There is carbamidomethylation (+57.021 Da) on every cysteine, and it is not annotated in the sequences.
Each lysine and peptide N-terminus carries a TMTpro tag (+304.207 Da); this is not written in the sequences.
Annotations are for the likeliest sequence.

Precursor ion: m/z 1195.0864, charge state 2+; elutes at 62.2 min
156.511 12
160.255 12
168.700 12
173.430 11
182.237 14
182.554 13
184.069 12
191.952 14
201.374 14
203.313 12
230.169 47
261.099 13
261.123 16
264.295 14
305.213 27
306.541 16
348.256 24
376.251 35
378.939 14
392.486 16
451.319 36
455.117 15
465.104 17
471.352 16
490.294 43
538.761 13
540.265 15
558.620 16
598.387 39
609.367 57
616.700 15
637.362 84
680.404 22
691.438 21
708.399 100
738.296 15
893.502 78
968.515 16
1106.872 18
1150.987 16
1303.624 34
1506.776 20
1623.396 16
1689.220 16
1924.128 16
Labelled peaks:
m/z 451.319: y1
m/z 598.387: y2
m/z 376.251: b1
m/z 490.294: b3
m/z 637.362: b4
m/z 708.399: b5
m/z 968.515: b7
m/z 1303.624: b10
m/z 893.502: y5-CH4SO
m/z 348.256: a1
m/z 609.367: a4
m/z 680.404: a5
m/z 305.213: whole tag
Likeliest peptide: AGGFAPYYGDEPM[Oxidation]DFK, probability 0.99
Molecular formula: C98[13C]14H159N19[15N]4O32S
Share of listed intensity explained: 54%
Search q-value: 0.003
From protein: Collagen alpha-1(III) chain (COL3A1, P02461)
Location: 1213-1228
Protein's organism: Homo sapiens
Precursor neutral mass: 2388.158 Da
Order not shown by the fragments: P6-Y7, Y8-D10, E11-D14

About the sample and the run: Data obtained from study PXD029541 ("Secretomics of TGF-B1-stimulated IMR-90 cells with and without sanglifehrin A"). Source species: Homo sapiens. Conditions of this sample: strain: IMR-90; material: lung fibroblast culture supernatant (secretome); method: TMT multiplexed, Orbitrap Fusion Lumos; extract: tryptic peptides. Protein digestion was performed with trypsin.